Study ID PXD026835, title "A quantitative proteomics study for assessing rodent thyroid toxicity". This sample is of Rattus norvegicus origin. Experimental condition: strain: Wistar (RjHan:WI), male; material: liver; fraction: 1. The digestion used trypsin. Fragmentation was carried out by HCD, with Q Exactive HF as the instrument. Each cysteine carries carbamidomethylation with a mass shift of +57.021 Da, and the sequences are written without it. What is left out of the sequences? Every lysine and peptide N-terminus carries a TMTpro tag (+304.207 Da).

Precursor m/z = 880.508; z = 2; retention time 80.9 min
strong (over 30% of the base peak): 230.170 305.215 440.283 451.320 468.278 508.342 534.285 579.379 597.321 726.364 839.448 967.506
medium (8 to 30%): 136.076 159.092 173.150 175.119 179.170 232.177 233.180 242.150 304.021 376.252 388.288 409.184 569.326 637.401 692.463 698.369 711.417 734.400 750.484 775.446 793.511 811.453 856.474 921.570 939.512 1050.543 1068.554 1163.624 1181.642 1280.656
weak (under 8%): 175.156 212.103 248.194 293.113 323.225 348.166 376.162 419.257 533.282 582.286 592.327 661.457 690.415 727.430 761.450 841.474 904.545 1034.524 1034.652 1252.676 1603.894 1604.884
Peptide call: YEELQTLAGK
Reliability: 99%
Modified residues: only the fixed ones
Calculated mass: 1759.0013 Da
Bonds covered: 9 of 9
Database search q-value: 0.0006
Precursor neutral mass: 1759.001 Da
Ions assigned: immonium Y at 136.076, int. LQ at 242.150, tag ion at 305.215, a(1)+ at 440.283, y(1)+ at 451.320, b(1)+ at 468.278, y(2)+ at 508.342, a(2)+ at 569.326, y(3)+ at 579.379, b(2)+ at 597.321, y(4)+ at 692.463, a(3)+ at 698.369, b(3)+ at 726.364, y(5)+ at 793.511, a(4)+ at 811.453, b(4)+ at 839.448, y(6)-NH3+ at 904.545, y(6)+ at 921.570, a(5)+ at 939.512, b(5)+ at 967.506, y(7)+ at 1034.652, b(6)-H2O+ at 1050.543, b(6)+ at 1068.554, b(7)-H2O+ at 1163.624, b(7)+ at 1181.642, b(8)+ at 1252.676
Probable co-eluting peptide: NDISWNFEK, 2+, precursor 880.98. Ions: b(2)+ at 534.285, y(3)+ at 727.430, b(4)+ at 734.400, y(4)+ at 841.474, b(6)+ at 1034.524